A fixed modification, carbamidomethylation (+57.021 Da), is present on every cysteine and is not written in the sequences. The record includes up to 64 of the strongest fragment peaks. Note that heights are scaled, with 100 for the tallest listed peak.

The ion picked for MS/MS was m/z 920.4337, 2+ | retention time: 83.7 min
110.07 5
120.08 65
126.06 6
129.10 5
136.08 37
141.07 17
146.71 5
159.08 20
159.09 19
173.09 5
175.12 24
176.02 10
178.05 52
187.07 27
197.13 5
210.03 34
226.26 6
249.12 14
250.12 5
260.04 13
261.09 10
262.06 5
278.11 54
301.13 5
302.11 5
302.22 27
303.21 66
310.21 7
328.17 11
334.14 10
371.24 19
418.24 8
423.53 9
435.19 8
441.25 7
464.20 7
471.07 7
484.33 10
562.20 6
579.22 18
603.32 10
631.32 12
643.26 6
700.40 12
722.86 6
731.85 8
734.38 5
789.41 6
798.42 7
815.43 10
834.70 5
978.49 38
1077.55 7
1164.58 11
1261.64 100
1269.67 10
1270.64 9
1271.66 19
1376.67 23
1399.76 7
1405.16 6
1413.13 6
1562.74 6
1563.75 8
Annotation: 175.12 is y1 +R, 371.24 is y3 +PV, 484.33 is y4 +L, 700.40 is y6 +SE, 815.43 is y7 +D, 978.49 is y8 +Y, 1077.55 is y9 +V, 1164.58 is y10 +S, 1261.64 is y11 +P, 631.32 is y11++, 1376.67 is y12 +D, 1562.74 is y13 +W, 278.11 is b2 +YN, 464.20 is b3 +W, 579.22 is b4 +D, 261.09 is b2-NH3, 562.20 is b4-NH3, 250.12 is a2, 197.13 is int(PV), 301.13 is int(NW), 302.11 is int(WD), 310.21 is int(LPV), 136.08 is imm(Y), 159.09 is imm(W), 1563.75 is y13 M+1
Ranking:
- YNWDPSVYDSELPVR - confident
Molecular formula: C84H118N20O27
Calculated mass: 1838.8475 Da
Error: +2.9 ppm
Share of listed intensity explained: 45%
Bond coverage: 11 of 14
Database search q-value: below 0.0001
Protein match: Deformed epidermal autoregulatory factor 1 homolog (DEAF1, O75398)
Species: Homo sapiens
Precursor neutral mass: 1838.853 Da

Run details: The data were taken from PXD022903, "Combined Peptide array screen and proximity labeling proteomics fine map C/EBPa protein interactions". Sample origin: Homo sapiens. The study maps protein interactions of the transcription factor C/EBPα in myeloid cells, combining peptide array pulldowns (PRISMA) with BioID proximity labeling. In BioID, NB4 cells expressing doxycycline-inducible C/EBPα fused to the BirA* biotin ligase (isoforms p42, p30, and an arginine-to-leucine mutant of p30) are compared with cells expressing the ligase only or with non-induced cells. Conditions of this sample: strain: NB4; material: cells; extract: neutravidin pulldown of biotinylated proteins; method: BioID, label-free DDA, Q Exactive HF-X. The protease used was trypsin. Frag. method: HCD.